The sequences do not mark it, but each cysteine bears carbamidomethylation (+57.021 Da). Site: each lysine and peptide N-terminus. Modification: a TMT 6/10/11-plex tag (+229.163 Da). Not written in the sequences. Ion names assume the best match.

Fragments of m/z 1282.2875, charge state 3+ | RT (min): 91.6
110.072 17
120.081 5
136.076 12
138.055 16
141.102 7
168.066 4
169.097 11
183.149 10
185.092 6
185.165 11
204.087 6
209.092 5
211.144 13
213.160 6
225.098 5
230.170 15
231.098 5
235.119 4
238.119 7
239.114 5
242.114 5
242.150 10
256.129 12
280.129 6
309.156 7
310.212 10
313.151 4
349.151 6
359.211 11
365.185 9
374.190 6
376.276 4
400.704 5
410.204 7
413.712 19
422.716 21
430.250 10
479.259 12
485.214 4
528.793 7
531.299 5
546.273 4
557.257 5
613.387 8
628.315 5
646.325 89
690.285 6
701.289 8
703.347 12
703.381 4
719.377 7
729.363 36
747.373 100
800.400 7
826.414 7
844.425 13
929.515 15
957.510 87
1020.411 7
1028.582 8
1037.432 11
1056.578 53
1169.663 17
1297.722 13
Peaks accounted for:
immonium H: 110.07
immonium F: 120.08
immonium Y: 136.08
internal PA-CO: 141.10
internal PA: 169.10
internal PI-CO: 183.15
internal PS: 185.09
internal IV-CO: 185.17
internal PI: 211.14
internal IV: 213.16
internal SH: 225.10
whole tag: 230.17
internal TE: 231.10
internal HP: 235.12
internal PAS-H2O: 238.12
internal HT: 239.11
internal IQ: 242.15
internal PAS: 256.13
y2: 280.13
internal PIV: 310.21
b1: 359.21
b2: 430.25
internal HPSY: 485.21
b3: 531.30
internal PASATE: 557.26
b4-H2O: 628.32
b4: 646.33
y6: 690.29
internal PSYHTD: 701.29
a5: 719.38
b5-H2O: 729.36
b5: 747.37
b6-H2O: 826.41
b6: 844.43
a7: 929.52
b7: 957.51
y9-NH3: 1020.41
a8: 1028.58
y9: 1037.43
b8: 1056.58
b9: 1169.66
b10: 1297.72
Assignment: EATDTPIVIQPASATETTQLTADSHPSYHTDGFN
Confidence: probable
Molecular formula: C163[13C]4H255N42[15N]O61
Monoisotopic mass: 3843.8278 Da
Error: +3.3 ppm
Bonds covered: 13 of 33
Protein: DnaJ homolog subfamily C member 5 (DNAJC5, Q9H3Z4)
Protein's organism: Homo sapiens
Neutral mass: 3843.841 Da
Residues the ladder does not order: P11-H25, P26-Y28, H29-G32, F33-N34

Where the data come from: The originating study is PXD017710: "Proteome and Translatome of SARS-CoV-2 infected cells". Organism of origin: Homo sapiens. Conditions of this sample: run type: fraction series; material: cells; fraction: 3. Peptides were produced with trypsin as the protease. MS instrument: Q Exactive HF | fragmentation: HCD.